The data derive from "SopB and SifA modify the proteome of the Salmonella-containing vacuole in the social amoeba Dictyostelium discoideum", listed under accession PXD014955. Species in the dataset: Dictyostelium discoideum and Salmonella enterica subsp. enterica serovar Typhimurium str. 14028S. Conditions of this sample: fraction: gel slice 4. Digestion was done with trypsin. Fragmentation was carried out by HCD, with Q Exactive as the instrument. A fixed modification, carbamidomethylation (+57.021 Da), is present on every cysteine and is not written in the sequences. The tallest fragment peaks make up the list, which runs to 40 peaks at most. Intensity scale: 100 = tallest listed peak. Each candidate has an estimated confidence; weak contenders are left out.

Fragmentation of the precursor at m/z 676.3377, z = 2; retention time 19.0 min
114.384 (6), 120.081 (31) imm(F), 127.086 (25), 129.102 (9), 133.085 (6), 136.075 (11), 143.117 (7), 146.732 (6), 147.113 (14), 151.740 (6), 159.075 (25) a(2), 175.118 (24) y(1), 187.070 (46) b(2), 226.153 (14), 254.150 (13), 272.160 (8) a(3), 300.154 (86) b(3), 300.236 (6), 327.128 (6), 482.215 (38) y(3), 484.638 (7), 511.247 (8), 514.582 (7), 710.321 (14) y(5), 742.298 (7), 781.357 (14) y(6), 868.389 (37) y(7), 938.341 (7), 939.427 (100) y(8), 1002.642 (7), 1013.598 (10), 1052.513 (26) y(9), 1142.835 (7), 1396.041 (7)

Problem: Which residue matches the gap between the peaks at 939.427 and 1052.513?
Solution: The spacing of 113.086 matches leucine or isoleucine (L/I), whose residue mass is 113.084.

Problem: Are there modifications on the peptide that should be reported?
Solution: No, none to report.

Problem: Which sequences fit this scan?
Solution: DALIASALDFCR
Posterior probability: 99%
Also possible: none close

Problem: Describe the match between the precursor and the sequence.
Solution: Compared with the calculated m/z (676.3374), the error amounts to +0.5 ppm.